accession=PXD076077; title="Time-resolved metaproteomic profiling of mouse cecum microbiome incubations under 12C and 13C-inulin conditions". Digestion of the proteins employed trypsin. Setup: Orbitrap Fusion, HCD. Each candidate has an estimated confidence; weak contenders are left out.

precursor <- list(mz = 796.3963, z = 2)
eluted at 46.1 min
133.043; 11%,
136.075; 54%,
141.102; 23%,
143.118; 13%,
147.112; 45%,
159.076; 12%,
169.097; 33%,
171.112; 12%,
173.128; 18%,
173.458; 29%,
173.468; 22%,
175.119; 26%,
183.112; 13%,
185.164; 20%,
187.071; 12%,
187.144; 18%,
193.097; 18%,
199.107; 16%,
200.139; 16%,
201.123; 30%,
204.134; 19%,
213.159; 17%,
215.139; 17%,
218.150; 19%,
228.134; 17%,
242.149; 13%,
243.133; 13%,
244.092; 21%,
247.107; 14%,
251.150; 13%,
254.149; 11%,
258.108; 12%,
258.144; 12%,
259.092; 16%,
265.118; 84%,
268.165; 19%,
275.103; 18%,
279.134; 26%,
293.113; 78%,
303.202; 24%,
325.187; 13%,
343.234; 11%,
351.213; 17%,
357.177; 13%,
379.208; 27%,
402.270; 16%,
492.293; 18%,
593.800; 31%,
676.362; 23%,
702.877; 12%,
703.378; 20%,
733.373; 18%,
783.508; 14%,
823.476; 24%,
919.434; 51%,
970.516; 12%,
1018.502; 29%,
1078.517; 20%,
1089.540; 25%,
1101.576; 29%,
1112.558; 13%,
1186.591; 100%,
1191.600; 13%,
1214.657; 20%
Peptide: EYIPAVGEGIEEASK, 98%
Elemental formula: C70H110N16O26
Matched intensity: 42%
Precursor neutral mass: 1590.778 Da
Matched peaks:
| m/z | ion |
|---|---|
| 136.075 | imm(Y) |
| 147.112 | y1 |
| 228.134 | int. AVG |
| 244.092 | int. GEG |
| 265.118 | a2 |
| 268.165 | int. PAV |
| 275.103 | b2-H2O |
| 293.113 | b2 |
| 325.187 | int. PAVG |
| 357.177 | int. AVGE |
| 593.800 | y12++ |
| 733.373 | y7 |
| 919.434 | y9 |
| 1018.502 | y10 |
| 1089.540 | y11 |
| 1186.591 | y12 |